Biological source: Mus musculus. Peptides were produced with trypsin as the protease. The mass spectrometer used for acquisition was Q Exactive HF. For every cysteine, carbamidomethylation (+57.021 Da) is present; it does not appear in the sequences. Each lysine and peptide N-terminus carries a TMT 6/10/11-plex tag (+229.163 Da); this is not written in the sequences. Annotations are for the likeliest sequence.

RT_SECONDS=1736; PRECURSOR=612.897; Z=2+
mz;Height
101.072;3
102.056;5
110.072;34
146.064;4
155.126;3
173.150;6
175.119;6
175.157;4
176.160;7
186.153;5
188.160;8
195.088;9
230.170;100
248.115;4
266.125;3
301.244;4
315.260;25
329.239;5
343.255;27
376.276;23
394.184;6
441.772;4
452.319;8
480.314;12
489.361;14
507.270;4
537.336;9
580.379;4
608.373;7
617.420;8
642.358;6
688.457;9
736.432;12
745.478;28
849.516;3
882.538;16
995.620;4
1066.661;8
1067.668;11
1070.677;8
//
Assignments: 376.276 = y1, 489.361 = y2, 617.420 = y3, 688.457 = y4, 745.478 = y5, 882.538 = y6, 441.772 = y6++, 343.255 = b1, 480.314 = b2, 537.336 = b3, 608.373 = b4, 736.432 = b5, 849.516 = b6, 315.260 = a1, 452.319 = a2, 580.379 = a4, 195.088 = internal HG, 266.125 = internal HGA, 394.184 = internal HGAQ, 101.072 = immonium Q, 110.072 = immonium H, 230.170 = whole tag
Potential peptides:
  LHGAQLK - 99%
Share of listed intensity explained: 78% | Backbone bonds with an ion: 6 of 6 | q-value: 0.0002 | Species: Mus musculus | Observed mass: 1223.779 Da | Residues the ladder does not order: none